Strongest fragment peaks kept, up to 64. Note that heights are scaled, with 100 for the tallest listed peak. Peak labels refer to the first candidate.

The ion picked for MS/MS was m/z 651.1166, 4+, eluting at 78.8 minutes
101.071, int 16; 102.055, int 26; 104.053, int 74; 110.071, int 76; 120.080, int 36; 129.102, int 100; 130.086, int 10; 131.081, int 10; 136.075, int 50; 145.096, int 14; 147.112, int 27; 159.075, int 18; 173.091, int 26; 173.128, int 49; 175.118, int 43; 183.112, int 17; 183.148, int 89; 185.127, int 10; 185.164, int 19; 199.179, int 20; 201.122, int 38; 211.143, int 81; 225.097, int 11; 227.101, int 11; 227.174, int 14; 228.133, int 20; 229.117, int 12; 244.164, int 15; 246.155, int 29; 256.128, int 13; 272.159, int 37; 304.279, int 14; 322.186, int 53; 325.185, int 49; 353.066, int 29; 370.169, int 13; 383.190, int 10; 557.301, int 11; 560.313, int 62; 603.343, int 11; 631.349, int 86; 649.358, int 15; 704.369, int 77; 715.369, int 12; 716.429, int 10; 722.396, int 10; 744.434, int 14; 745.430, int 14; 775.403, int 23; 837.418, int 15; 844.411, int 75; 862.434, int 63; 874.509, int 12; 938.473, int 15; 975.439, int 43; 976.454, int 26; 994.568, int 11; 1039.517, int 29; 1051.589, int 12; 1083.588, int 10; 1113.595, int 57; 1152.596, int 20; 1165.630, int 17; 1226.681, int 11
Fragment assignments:
imm. E: 102.06
imm. H: 110.07
imm. Y: 136.08
y1: 175.12
a2: 183.15
b2: 211.14
y2: 246.16
internal PAS: 256.13
internal PLN: 325.19
internal PASN: 370.17
y11++: 557.30
y5: 560.31
y6: 631.35
y7: 744.43
y11: 1113.60
y12: 1226.68
Peptide call: IPLNPYLNLHSLLPASNLAGKEAR
Probability correct: 90%
Modified residues: none | Chemical formula: C118H193N33O33 | Calculated monoisotopic mass: 2600.4439 Da | Mass error: -2.5 ppm | Explained intensity: 37% | Backbone bonds with an ion: 8 of 23 | Protein: Isoform 2 of Ribonucleoprotein PTB-binding 1 (RAVER1, Q8IY67-2) | Position in protein: 504-527 | Species: Homo sapiens | Precursor neutral mass: 2600.437 Da | Stretches of unproven order: I1-P2, L3-L12, P14-N17, G20-E22

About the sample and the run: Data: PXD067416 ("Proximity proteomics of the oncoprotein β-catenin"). The sample derives from Homo sapiens. Conditions of this sample: strain: HEK293T; material: cells, streptavidin pull-down of biotinylated proteins; treatment: biotin; dose: 500 µM biotin; time: 3 h biotin labelling; medium: DMEM with 10% fetal bovine serum. The protease here was trypsin. Data were collected with HCD fragmentation on LTQ Orbitrap Velos.